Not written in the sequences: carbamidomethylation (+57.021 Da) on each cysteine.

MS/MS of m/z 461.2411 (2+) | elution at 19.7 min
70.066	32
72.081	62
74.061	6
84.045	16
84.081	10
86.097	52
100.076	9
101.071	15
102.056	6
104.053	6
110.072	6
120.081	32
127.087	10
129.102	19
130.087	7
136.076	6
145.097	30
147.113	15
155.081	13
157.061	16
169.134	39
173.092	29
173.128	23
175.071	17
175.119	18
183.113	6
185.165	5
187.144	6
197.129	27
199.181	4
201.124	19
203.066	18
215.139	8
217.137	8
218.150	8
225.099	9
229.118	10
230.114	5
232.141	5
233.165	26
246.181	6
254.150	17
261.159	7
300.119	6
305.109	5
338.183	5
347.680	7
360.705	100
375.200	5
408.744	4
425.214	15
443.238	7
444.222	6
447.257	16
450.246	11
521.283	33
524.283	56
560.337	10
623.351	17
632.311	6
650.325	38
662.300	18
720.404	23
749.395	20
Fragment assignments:
- immonium V, 72.081
- immonium T, 74.061
- immonium E-H2O, 84.045
- immonium Q, 101.071
- immonium E, 102.056
- immonium F, 120.081
- a2, 145.097
- b2-H2O, 155.081
- b2, 173.092
- y1, 175.119
- b3-H2O, 254.150
- y6²⁺, 375.200
- y3, 450.246
- y4, 521.283
- y5-H2O, 632.311
- y5, 650.325
- y6, 749.395
Top hit: ATVEAFQR, high
PTMs: none; Formula: C40H64N12O13; Calculated monoisotopic mass: 920.4716 Da; Mass error: -4.3 ppm; Intensity explained: 33%; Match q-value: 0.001; From protein: Fructose-bisphosphate aldolase (PSYICH_LOCUS3347, A0A9P0G9X2); Location: 252-259; Organism: Psylliodes chrysocephalus; Residues the ladder does not order: A1-T2, F6-Q7
Probable co-eluting peptide: SDPVVSYR (2+), giving b2 203.066, b3 300.119, y2 338.183, y3 425.214, y4 524.283, y5 623.351, y6 720.404

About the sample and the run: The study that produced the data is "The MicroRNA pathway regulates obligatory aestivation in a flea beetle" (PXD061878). The sample under study is from Psylliodes chrysocephalus. Sample details: material: whole body, adult females (pool of 4). Digestion of the proteins employed trypsin. Mass spectrometer: Q Exactive. Fragmentation method: HCD.